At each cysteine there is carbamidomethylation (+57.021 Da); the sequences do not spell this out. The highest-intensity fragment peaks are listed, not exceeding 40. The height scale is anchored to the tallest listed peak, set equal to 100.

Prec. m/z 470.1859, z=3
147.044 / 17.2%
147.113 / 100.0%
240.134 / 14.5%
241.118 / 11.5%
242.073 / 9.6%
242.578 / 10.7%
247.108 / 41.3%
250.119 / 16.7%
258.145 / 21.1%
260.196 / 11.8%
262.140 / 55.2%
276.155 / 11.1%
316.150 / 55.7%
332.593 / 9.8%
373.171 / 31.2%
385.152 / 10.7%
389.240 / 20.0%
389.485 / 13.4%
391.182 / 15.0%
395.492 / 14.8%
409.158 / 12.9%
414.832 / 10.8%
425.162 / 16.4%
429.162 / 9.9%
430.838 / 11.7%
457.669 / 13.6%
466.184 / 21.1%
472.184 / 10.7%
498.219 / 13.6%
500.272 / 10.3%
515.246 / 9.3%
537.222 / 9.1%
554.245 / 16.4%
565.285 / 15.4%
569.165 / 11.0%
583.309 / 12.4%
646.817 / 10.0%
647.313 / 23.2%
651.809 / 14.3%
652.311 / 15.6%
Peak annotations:
- 147.113: y(1)+
- 262.140: y(2)+
- 391.182: y(3)+
- 554.245: y(4)+
- 258.145: b(2)+
- 373.171: y(3)-H2O+
- 537.222: y(4)-NH3+
- 240.134: b(2)-H2O+
- 241.118: b(2)-NH3+
Assignment: KEEQLSSYEDK with an iron(III) ion in place of three protons (+52.911 Da); the site is not settled 0.90
Source protein: DNA repair protein RAD50 (RAD50, Q92878) | Residues: 618-628 | Protein's organism: Homo sapiens | Observed mass: 1407.536 Da

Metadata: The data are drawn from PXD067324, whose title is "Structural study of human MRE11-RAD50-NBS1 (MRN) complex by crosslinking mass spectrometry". This sample is of Homo sapiens origin. Experimental condition: material: purified recombinant MRN complex with ATM and DNA; strain: Expi293F (expression host); treatment: BS3 crosslinking with 80 bp dsDNA, ATP and ATM; extract: in-gel trypsin digest. Proteolysis was carried out with trypsin. The mass spectrometer was Orbitrap Exploris 480. Fragment peaks have been charge-reduced to 1+ wherever their charge could be determined.